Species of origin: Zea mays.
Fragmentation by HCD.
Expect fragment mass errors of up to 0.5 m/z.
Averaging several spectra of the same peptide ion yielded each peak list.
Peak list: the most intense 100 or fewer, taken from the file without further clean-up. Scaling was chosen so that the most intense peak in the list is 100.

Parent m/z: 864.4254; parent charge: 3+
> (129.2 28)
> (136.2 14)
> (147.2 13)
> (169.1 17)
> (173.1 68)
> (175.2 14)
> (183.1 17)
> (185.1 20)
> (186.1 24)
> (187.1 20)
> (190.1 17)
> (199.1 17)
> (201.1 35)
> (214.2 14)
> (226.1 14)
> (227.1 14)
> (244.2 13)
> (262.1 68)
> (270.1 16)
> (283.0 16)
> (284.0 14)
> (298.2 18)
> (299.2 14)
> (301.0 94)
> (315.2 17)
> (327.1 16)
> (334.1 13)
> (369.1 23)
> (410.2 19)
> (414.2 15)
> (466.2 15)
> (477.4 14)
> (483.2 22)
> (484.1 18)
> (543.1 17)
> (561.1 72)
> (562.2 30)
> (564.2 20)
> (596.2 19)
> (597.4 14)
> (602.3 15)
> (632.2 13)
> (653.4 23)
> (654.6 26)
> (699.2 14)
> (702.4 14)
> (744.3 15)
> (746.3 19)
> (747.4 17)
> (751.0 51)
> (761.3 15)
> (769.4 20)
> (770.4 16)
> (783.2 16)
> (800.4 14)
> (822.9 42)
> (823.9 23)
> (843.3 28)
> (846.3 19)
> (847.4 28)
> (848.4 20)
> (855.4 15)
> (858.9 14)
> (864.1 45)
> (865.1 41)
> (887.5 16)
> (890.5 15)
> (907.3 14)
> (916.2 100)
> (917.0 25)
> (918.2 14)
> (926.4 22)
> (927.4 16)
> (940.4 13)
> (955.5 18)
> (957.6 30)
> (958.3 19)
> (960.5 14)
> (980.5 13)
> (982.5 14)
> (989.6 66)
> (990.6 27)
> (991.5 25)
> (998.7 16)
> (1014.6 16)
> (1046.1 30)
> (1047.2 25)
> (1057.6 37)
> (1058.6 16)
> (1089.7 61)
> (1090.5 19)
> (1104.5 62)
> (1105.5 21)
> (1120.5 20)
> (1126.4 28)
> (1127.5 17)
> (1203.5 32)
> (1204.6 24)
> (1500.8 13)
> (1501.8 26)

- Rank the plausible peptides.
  {"DGQISLM[+15.9949]GEGSPSIVGSLTGKPSDSR": 0.99}

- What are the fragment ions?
  - y(1), 175.2
- y(2), 262.1
- y(5), 561.1
- y(7), 746.3
- y(8), 847.4
- y(9), 960.5
- y(11), 1104.5
- y(12), 1203.5
- y(12)²⁺, 602.3
- y(14)²⁺, 702.4
- y(15), 1500.8
- y(15)²⁺, 751.0
- y(17)²⁺, 822.9
- y(18)²⁺, 887.5
- y(19)²⁺, 916.2
- y(20)²⁺, 989.6
- y(21)²⁺, 1046.1
- y(22)²⁺, 1089.7
- b(2), 173.1
- b(3), 301.0
- b(4), 414.2
- b(7), 761.3
- b(3)-H2O, 283.0
- b(5)-H2O, 483.2
- b(6)-H2O, 596.2
- b(15)²⁺ or b(7)-NH3, 744.3
- y(5) isotope, 562.2
- y(11) isotope, 1105.5
- y(12) isotope, 1204.6

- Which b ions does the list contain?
  b2, b3, b4 and b7.

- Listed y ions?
  y1, y2, y5, y7, y8, y9, y11, y12, y14, y15, y17, y18, y19, y20, y21 and y22.

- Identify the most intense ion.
  For m/z 916.2, the assignment is y(19)²⁺: the last 19 residues (GEGSPSIVGSLTGKPSDSR), charge 2+.

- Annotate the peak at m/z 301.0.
  The signal at m/z 301.0 corresponds to b(3), namely the first 3 residues (DGQ), charge 1+.